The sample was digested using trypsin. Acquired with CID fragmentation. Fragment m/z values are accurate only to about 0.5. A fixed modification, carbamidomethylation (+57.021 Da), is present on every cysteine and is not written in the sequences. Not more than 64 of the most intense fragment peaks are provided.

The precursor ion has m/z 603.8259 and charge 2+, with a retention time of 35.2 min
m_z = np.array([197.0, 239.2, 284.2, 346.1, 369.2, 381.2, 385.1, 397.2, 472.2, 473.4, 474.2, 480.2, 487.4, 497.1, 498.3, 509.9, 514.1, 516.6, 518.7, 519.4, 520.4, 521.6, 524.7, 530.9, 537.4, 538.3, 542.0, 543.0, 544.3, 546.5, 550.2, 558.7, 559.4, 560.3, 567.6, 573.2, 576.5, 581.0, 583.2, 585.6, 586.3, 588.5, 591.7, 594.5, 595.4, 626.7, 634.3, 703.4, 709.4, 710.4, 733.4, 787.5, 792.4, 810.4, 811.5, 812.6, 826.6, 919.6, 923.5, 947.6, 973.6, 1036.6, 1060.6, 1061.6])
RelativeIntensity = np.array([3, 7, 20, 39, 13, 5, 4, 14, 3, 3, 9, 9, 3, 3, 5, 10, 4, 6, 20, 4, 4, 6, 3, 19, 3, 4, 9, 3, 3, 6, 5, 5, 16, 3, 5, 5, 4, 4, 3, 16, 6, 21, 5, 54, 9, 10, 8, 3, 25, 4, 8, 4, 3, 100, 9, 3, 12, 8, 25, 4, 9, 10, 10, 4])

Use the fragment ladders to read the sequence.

Precursor neutral mass is 1205.637 Da (m/z 603.8259, charge state 2+).

Series: y; read from: C-terminus; start: water plus a proton (19.018):
y 381.2: +362.2 = a gap that this step does not resolve
y 537.4: +156.2 = R
y 594.5: +57.1 = G
y 709.4: +114.9 = D
y 810.4: +101.0 = T
y 923.5: +113.1 = L/I
y 1036.6: +113.1 = L/I
How far from the last y ion to MH+? 170.0 = perhaps A + V, or G + L/I (order unknown)

b series, reading in from the N-terminus, initial value a proton (1.007):
b 284.2: +283.2 = perhaps P + W (order unknown)
b 498.3: +214.1 = perhaps D + V, or L/I + T (order unknown)
b 826.6: +328.3 = a gap that this step does not resolve
b 973.6: +147.0 = F
b 1060.6: +87.0 = S
Difference between MH+ less water and the last b ion: 128.0 = perhaps K/Q, or A + G (order unknown)

These steps get as far as [170.0 Da]LLTDGRFS[128.0 Da], leaving the gaps open. Any L could be I.

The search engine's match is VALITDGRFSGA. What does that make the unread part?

170.0: VA, 170.106 by calculation
128.0: GA, 128.059 by calculation
Its calculated mass is 1205.640 Da, and the precursor gives 1205.637.

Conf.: 0.99
Explained peaks:
m/z 810.4: y8
m/z 594.5: y6
m/z 346.1: y7-H2O 2+
m/z 923.5: y9
m/z 709.4: y7
m/z 518.7: y10 2+
m/z 284.2: b3
m/z 530.9: b10 2+
m/z 559.4: b11 2+
m/z 826.6: b8
m/z 1036.6: y10
m/z 509.9: y10-H2O 2+
m/z 1060.6: b10
m/z 973.6: b9
m/z 811.5: y8 M+1
m/z 480.2: b5-H2O
m/z 381.2: y4
m/z 498.3: b5
m/z 1061.6: b10 M+1
m/z 710.4: y7 M+1
m/z 792.4: y8-H2O
m/z 537.4: y5